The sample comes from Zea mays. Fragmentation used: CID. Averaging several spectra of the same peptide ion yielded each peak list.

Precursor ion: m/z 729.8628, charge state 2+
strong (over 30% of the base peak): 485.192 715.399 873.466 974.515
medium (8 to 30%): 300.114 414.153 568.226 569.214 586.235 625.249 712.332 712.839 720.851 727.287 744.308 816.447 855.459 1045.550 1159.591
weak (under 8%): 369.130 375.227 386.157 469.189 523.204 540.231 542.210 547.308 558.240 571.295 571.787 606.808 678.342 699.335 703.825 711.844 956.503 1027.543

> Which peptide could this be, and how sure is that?
(ac)-GEANATGTPATATVR
Estimated confidence: almost certain
Lower-ranked matches: none close

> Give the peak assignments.
300.114: b3, 375.227: y3, 386.157: a4, 414.153: b4, 485.192: b5, 547.308: y5, 558.240: a6, 568.226: b6-H2O, 569.214: b6-NH3, 571.295: y12-H2O++, 571.787: y12-NH3++, 586.235: b6, 606.808: y13-H2O++, 625.249: b7-H2O, 715.399: y7, 720.851: parent-H2O++, 727.287: b8-NH3, 744.308: b8, 816.447: y8, 855.459: y9-H2O, 873.466: y9, 956.503: y10-H2O, 974.515: y10, 1027.543: y11-H2O, 1045.550: y11, 1159.591: y12